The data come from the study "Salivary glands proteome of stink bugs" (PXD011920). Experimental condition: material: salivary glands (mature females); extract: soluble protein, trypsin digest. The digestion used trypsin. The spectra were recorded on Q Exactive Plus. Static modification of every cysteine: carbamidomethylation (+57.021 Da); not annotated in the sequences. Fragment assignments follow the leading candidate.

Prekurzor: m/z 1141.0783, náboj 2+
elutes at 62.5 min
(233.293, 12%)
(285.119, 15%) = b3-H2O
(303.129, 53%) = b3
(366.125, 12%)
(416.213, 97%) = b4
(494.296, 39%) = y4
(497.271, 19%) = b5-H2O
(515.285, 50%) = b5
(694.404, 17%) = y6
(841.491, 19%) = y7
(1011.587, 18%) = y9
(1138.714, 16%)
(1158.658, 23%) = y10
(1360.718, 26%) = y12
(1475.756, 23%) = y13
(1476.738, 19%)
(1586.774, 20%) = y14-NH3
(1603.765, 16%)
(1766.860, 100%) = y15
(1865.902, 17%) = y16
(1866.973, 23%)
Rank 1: SSQLVYQDSDFGLFTVSLFK
Estimated probability: 0.99
Could also be: none
Chemical formula: C106H157N23O33; Share of listed intensity explained: 85%; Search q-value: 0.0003; Observed mass: 2280.142 Da; Order not shown by the fragments: S1-Q3, Y6-Q7, S9-D10, G12-L13, T15-V16, S17-K20